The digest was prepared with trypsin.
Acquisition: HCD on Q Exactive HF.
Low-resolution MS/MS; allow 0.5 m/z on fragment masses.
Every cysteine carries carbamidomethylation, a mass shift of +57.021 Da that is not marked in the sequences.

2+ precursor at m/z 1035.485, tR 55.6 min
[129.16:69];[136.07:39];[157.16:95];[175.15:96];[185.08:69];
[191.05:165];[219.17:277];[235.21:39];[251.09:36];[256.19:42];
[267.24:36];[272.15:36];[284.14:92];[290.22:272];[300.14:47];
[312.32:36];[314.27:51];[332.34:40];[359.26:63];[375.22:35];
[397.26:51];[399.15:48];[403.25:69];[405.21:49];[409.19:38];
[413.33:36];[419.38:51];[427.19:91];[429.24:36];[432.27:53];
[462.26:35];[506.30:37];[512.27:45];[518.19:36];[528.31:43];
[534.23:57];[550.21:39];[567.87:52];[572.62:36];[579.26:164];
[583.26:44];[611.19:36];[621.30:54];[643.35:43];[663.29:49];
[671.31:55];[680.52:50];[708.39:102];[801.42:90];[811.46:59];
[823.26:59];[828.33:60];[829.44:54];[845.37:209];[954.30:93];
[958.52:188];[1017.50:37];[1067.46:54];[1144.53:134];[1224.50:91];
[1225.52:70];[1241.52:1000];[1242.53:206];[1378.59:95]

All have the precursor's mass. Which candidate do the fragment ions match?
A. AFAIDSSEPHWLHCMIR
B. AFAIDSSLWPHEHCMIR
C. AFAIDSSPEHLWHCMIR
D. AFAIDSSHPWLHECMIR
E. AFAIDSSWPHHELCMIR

D
Matched b and y ion counts: 12 for A, 10 for B, 9 for C, 17 for D and 9 for E.

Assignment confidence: 99%
Peak labels: 157.16: y1-H2O | 175.15: y1 | 191.05: a2 | 219.17: b2 | 272.15: b3-H2O | 290.22: b3 | 375.22: a4 | 403.25: b4 | 419.38: y3 | 518.19: b5 | 579.26: y4 | 621.30: y9²⁺ | 708.39: y5 | 801.42: a8 | 811.46: b8-H2O | 828.33: y6-NH3 | 829.44: b8 | 845.37: y6 | 958.52: y7 | 1144.53: y8 | 1224.50: y9-NH3 | 1241.52: y9 | 1242.53: y9+i | 1378.59: y10